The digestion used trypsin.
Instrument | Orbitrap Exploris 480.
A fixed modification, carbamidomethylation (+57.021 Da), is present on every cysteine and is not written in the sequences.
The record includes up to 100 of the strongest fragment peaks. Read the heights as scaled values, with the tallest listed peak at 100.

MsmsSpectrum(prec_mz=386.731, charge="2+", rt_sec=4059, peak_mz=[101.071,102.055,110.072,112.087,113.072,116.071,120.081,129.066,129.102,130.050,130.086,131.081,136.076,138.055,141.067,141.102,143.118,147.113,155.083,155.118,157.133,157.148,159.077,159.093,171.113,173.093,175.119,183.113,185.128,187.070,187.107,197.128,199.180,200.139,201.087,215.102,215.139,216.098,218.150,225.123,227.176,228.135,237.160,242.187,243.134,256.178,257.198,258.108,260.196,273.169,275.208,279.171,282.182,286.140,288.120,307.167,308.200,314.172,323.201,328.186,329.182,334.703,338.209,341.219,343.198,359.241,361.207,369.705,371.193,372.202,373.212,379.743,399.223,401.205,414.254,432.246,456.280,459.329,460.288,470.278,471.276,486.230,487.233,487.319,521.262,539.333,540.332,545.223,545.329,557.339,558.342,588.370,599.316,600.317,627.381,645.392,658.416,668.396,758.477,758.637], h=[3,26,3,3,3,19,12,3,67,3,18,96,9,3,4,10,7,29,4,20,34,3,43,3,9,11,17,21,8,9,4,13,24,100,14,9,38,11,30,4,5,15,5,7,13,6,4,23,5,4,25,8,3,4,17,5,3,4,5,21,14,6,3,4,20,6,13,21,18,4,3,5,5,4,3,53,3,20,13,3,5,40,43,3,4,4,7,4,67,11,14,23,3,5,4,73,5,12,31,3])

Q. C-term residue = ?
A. Lysine [K].

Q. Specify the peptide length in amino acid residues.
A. Residue count: 7.

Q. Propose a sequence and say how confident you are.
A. NLLAE[Methyl]AK (prob. 90%)

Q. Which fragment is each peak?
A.
129.102 → y1-H2O
130.086 → y1-NH3
147.113 → y1
200.139 → a2
218.150 → y2
228.135 → b2
273.169 → y5^2
286.140 → internal AE[Methyl]A
328.186 → internal LAE[Methyl]
341.219 → b3
343.198 → y3-H2O
361.207 → y3
399.223 → internal LAE[Methyl]A
432.246 → y4
545.329 → y5
658.416 → y6

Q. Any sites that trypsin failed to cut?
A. No, none.

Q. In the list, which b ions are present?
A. b2 and b3.

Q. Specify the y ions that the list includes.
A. y1, y2, y3, y4, y5 and y6.

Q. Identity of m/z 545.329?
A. The peak at m/z 545.329 is the ion y5, which here means the last 5 residues (LAEAK), charge 1+.